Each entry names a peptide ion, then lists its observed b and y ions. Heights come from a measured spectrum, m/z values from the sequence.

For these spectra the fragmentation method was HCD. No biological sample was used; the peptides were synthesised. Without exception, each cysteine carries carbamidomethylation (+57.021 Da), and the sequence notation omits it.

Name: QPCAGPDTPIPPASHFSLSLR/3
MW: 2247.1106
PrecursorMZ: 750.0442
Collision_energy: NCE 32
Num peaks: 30
175.119 5 y1+
226.119 2 b2+
288.203 2 y2+
375.235 1 y3+
386.149 2 b3+
430.243 2 y7++
457.186 1 b4+
473.759 1 y8++
488.319 1 y4+
509.277 1 y9++
557.804 17 y10++
575.351 4 y5+
606.330 100 y11++
662.872 1 y12++
711.399 2 y13++
722.420 7 y6+
726.288 1 b7+
761.922 2 y14++
827.335 5 b8+
859.478 3 y7+
867.962 1 y16++
896.473 2 y17++
946.510 4 y8+
1017.548 4 y9+
1037.472 3 b10+
1037.507 3 b20++
1114.600 15 y10+
1211.653 33 y11+
1324.737 1 y12+
1421.790 2 y13+

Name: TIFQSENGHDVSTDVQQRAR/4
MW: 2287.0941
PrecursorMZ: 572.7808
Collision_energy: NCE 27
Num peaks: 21
215.139 21 b2+
362.207 1 b3+
379.225 11 y6++
471.239 1 y12+++
490.247 1 y13+++
528.261 4 y14+++
530.778 3 y9++
571.275 2 y15+++
580.313 6 y10++
600.286 36 y16+++
637.826 7 y11++
642.972 11 y17+++
691.995 100 y18+++
706.355 3 y12++
729.689 1 y19+++
734.866 8 y13++
757.443 1 y6+
791.888 12 y14++
856.409 6 y15++
899.925 53 y16++
963.954 2 y17++

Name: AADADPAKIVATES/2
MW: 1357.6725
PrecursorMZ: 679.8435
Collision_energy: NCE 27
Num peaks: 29
106.050 11 y1+
143.081 34 b2+
235.092 37 y2+
258.108 83 b3+
329.146 34 b4+
336.140 34 y3+
407.177 19 y4+
427.224 9 b9++
444.173 100 b5+
458.261 5 y9++
476.759 26 b10++
506.246 7 y5+
512.277 16 b11++
541.225 2 b6+
562.801 17 b12++
612.262 14 b7+
627.322 5 b13++
740.357 17 b8+
747.425 6 y7+
818.462 4 y8+
853.441 55 b9+
915.515 90 y9+
952.510 85 b10+
1023.547 73 b11+
1030.542 23 y10+
1101.579 6 y11+
1124.595 38 b12+
1216.606 10 y12+
1253.637 3 b13+

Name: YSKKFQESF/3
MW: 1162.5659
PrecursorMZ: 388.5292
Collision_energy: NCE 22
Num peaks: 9
166.086 55 y1+
251.103 15 b2+
253.118 8 y2+
379.198 1 b3+
391.713 2 b6++
456.235 10 b7++
457.243 2 y7++
499.751 100 b8++
500.759 24 y8++

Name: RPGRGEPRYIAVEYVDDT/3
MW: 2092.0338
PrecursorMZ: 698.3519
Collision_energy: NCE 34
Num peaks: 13
120.066 41 y1+
235.092 14 y2+
254.161 8 b2+
327.178 23 b6++
627.347 22 b11++
653.348 16 b6+
676.881 16 b12++
741.402 100 b13++
750.401 7 b7+
822.934 48 b14++
872.468 16 b15++
929.982 13 b16++
987.495 9 b17++